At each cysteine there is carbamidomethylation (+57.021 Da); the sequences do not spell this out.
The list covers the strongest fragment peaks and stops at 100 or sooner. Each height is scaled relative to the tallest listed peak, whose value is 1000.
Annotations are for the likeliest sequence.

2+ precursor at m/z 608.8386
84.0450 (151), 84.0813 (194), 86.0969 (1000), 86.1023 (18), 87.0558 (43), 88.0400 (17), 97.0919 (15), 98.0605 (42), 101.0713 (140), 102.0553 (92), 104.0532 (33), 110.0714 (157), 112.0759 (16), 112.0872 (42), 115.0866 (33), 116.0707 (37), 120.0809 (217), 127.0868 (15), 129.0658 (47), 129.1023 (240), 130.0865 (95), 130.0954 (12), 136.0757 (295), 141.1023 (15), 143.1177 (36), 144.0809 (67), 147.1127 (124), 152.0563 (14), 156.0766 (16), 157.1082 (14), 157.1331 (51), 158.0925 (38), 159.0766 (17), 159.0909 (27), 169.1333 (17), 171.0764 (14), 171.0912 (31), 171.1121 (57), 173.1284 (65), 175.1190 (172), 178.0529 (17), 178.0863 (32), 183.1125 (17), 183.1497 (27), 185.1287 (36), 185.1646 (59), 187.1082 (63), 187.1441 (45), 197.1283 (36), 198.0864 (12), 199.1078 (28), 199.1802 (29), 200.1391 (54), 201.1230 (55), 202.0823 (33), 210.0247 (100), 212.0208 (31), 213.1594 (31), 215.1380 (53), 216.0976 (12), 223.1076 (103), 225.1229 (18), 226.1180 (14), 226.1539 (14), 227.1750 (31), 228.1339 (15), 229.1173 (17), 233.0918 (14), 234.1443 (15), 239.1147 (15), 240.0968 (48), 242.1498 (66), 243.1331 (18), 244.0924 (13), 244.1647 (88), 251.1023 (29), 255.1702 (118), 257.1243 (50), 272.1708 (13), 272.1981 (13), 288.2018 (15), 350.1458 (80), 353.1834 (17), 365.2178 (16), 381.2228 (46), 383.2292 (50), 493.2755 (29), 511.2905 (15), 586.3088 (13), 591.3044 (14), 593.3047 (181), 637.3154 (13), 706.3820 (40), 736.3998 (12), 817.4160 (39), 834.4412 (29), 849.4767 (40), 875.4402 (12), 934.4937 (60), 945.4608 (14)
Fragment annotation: 84.0450: imm. Q-NH3, 84.0813: imm. K-NH3, 86.0969: imm. L/I, 88.0400: imm. D, 101.0713: imm. Q, 110.0714: imm. H, 129.1023: y1-H2O, 130.0865: y1-NH3, 147.1127: y1, 226.1539: y2-H2O, 227.1750: a2, 244.1647: y2, 255.1702: b2, 350.1458: internal PDH, 365.2178: b3-H2O, 381.2228: y3, 383.2292: b3, 493.2755: b4-H2O, 511.2905: b4, 593.3047: y5, 706.3820: y6, 817.4160: y7-NH3, 834.4412: y7, 945.4608: y8-NH3
Possible sequences:
1. [Formyl]-ILQQIPDHPK: fairly confident, 90%
Mods: formylation on the N-terminus
Calculated monoisotopic mass: 1215.6612 Da
Backbone bonds with an ion: 7 of 9
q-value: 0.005
Observed mass: 1215.663 Da
Stretches of unproven order: I1-L2, P6-D7

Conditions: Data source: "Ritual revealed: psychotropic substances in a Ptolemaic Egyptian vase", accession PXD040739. Experimental condition: material: archaeological vase residue (pulverized pottery); extract: SDS digest with trypsin (S-Trap). Protease for the digest: trypsin. MS instrument: Q Exactive Plus | fragmentation: HCD.